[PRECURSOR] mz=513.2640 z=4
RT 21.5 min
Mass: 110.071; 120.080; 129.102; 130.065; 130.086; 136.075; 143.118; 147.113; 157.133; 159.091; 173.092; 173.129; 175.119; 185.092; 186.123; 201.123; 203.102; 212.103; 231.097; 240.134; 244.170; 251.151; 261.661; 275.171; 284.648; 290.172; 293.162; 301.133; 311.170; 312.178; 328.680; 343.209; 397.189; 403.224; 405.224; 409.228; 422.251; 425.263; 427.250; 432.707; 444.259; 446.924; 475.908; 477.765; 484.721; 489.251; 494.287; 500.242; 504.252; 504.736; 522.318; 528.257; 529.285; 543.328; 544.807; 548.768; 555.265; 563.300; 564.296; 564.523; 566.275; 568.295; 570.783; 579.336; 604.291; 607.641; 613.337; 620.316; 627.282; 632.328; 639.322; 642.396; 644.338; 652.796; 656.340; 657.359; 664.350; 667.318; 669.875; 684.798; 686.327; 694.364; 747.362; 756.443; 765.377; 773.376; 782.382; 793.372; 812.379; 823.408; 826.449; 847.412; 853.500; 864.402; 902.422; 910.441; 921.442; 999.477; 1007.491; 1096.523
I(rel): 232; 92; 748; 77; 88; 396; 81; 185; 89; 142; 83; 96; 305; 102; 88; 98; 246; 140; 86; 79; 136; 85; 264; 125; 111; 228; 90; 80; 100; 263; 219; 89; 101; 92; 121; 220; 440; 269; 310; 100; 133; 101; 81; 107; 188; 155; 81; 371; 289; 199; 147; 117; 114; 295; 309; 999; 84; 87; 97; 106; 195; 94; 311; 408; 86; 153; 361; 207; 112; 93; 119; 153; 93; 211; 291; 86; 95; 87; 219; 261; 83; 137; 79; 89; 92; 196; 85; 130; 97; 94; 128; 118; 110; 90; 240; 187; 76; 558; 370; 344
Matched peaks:
147.113,y1
644.338,y5
773.376,y6
902.422,y7
999.477,y8
500.242,y8^2
1096.523,y9
548.768,y9^2
489.251,y13^3
186.123,b2
422.251,b4
293.162,b5^2
656.340,b6
328.680,b6^2
826.449,b8
477.765,b9^2
129.102,y1-H2O
130.086,y1-NH3
604.291,y10-NH3^2
405.224,b4-NH3
568.295,b5-NH3
284.648,b5-NH3^2
639.322,b6-NH3
110.071,immonium H
136.075,immonium Y
Possible peptides:
1) KGVHYAIGQPPEEDRPEK - near certain, 99%
Calculated monoisotopic mass: 2049.0280 Da; Matched intensity: 36%; Bonds covered: 11 of 17; Organism: Toxoplasma gondii; Precursor neutral mass: 2049.027 Da

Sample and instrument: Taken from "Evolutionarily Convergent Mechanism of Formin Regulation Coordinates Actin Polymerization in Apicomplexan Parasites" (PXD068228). Organism of origin: Toxoplasma gondii ME49. Sample details: strain: ME49; extract: in-gel tryptic digest. Proteolysis: trypsin. The instrument was Orbitrap Eclipse.